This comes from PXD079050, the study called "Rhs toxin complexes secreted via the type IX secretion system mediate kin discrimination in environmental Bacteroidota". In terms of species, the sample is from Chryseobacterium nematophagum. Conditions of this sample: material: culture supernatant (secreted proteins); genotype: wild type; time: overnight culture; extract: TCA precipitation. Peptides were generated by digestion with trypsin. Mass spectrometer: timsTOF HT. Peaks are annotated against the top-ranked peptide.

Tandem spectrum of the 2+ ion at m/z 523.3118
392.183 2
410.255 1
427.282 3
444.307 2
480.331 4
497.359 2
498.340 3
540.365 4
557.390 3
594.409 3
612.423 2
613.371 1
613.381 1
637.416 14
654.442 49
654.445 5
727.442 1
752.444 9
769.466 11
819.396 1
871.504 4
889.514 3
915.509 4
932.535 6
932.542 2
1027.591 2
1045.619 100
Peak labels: y3 = 444.307; y4 = 557.390; y5 = 654.442; y6 = 769.466; y7 = 932.535; b3 = 392.183; b7 = 871.504; y3-NH3 = 427.282; y4-NH3 = 540.365; y5-NH3 = 637.416; y6-NH3 = 752.444; y7-NH3 = 915.509; p = 1045.619; int PLLR = 480.331
Leading candidate: LYDPLLRR, probability 50%; or LYDPILRR, probability 50%
Mass alone cannot separate the I and L versions.
Neutral mass: 1044.609 Da